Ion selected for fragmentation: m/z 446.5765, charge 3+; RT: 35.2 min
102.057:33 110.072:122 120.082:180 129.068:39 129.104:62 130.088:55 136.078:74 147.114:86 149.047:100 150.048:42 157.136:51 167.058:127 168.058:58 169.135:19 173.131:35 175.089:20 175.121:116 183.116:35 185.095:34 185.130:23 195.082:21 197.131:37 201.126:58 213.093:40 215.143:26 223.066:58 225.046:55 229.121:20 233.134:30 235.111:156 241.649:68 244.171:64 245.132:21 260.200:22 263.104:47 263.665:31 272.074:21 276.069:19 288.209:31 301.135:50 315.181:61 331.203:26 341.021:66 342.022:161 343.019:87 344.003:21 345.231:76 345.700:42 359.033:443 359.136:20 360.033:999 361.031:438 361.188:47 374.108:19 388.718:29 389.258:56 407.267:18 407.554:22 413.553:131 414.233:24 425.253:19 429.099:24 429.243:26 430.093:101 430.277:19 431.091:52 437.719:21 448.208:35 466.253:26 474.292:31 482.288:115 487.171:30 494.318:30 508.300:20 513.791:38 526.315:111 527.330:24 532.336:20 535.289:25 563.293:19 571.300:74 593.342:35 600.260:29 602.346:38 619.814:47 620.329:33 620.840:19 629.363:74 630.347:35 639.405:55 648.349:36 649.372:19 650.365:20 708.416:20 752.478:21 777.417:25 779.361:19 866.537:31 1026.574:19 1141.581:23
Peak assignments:
* 175.12 = y1
* 288.21 = y2
* 389.26 = y3
* 526.32 = y4
* 263.67 = y4^2
* 639.41 = y5
* 752.48 = y6
* 866.54 = y7
* 1026.57 = y8
* 513.79 = y8^2
* 1141.58 = y9
* 571.30 = y9^2
* 619.81 = y10^2
* 413.55 = y10^3
* 197.13 = b2
* 508.30 = y4-H2O
* 425.25 = y7-NH3^2
* 169.14 = a2
* 110.07 = imm. H
Call: VPDC(cam)NLLHTLR
Assignment confidence: 90%
PTMs: carbamidomethylation on C4 | Elemental formula: C57H96N18O17S | Error: +11.6 ppm | Intensity explained: 16% | Specificity: one end was not made by the enzyme

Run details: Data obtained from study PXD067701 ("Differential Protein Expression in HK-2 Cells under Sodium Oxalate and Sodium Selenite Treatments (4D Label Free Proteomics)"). The sample under study is from Homo sapiens. Sample conditions: strain: HK-2; material: cells; treatment: sodium oxalate. Proteolysis: trypsin. Spectra from Q Exactive, fragmentation method HCD.